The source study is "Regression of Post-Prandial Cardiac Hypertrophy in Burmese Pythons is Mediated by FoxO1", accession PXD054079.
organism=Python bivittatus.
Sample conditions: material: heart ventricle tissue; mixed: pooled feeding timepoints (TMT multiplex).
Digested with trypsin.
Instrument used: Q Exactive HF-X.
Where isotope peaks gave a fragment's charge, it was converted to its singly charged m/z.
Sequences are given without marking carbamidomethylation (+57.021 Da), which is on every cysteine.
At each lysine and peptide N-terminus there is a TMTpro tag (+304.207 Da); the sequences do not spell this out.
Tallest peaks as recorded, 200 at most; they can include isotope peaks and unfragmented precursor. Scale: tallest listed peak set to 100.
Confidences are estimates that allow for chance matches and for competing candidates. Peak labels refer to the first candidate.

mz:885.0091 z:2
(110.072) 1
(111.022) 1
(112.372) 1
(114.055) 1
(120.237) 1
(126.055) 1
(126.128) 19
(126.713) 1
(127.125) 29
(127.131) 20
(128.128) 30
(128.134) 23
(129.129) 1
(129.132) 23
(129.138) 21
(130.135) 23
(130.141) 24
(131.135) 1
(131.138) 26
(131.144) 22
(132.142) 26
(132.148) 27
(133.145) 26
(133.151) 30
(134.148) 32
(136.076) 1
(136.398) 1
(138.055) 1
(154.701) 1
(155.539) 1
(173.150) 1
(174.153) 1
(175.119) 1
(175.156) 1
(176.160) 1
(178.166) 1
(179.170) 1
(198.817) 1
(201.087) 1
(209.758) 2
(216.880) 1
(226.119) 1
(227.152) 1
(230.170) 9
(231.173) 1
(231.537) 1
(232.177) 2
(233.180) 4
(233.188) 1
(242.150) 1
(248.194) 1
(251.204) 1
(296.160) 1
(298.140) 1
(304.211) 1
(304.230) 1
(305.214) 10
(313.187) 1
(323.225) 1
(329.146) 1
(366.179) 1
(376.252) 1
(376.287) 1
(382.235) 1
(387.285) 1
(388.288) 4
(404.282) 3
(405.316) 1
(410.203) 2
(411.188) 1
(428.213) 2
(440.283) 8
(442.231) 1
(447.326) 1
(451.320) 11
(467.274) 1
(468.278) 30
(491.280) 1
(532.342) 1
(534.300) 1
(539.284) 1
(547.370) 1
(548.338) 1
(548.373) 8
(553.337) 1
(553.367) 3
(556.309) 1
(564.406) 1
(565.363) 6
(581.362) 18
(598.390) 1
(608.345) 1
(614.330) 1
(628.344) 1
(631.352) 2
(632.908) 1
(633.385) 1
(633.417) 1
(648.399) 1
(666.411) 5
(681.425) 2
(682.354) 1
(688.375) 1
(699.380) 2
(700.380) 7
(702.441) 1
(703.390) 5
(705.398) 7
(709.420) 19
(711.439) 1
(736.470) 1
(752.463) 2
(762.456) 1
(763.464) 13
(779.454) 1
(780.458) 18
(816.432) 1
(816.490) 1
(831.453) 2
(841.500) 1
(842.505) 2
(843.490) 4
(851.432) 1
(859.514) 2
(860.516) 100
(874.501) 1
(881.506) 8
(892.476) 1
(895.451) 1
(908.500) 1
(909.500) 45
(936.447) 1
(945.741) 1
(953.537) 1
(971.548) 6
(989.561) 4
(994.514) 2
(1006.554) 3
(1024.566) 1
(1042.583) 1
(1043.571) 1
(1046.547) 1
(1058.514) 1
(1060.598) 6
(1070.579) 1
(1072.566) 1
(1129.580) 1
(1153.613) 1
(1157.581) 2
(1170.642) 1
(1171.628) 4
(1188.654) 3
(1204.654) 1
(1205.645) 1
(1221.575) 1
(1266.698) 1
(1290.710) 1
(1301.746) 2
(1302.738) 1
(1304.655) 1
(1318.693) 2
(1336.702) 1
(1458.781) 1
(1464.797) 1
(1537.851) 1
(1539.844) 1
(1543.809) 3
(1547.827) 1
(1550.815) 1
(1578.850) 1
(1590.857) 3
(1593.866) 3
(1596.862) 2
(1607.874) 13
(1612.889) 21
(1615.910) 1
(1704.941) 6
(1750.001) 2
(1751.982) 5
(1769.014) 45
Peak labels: 451.32 [y1], 565.36 [y2], 666.41 [y3], 763.46 [y4], 860.52 [y5], 989.56 [y6], 1060.60 [y7], 1188.65 [y8], 1301.75 [y9], 468.28 [b1], 581.36 [b2], 709.42 [b3], 780.46 [b4], 909.50 [b5], 1006.55 [b6], 1204.65 [b8], 1318.69 [b9], 548.34 [y2-NH3], 648.40 [y3-H2O], 842.51 [y5-H2O], 843.49 [y5-NH3], 971.55 [y6-H2O], 1042.58 [y7-H2O], 1043.57 [y7-NH3], 1170.64 [y8-H2O], 1171.63 [y8-NH3], 892.48 [b5-NH3], 440.28 [a1], 553.37 [a2], 681.43 [a3], 752.46 [a4], 881.51 [a5], 1290.71 [a9], 1769.01 [parent], 201.09 [internal AE], 242.15 [internal IQ], 296.16 [internal PPT], 298.14 [internal AEP], 313.19 [internal IQA], 329.15 [internal QAE], 410.20 [internal PPTN], 442.23 [internal IQAE], 136.08 [Y immonium], 305.21 [cleaved tag], 126.13 [reporter ion], 127.13 [reporter ion], 127.13 [reporter ion], 128.13 [reporter ion], 128.13 [reporter ion], 129.13 [reporter ion], 129.13 [reporter ion], 129.14 [reporter ion], 130.14 [reporter ion], 130.14 [reporter ion], 131.14 [reporter ion], 131.14 [reporter ion], 131.14 [reporter ion], 132.14 [reporter ion], 132.15 [reporter ion], 133.15 [reporter ion], 133.15 [reporter ion], 134.15 [reporter ion]
Proposed peptide: YIQAEPPTNK (prob. 99%)
Calculated monoisotopic mass: 1768.0016 Da
Precursor error: +1.1 ppm
Explained intensity: 82%
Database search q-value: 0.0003
Source protein: SWI/SNF complex subunit SMARCC2-like (LOC103066195, A0A9F2N4J8)
Protein positions: 38-47
Organism: Python bivittatus
Measured neutral mass: 1768.004 Da
Order not fixed by the main ion series: none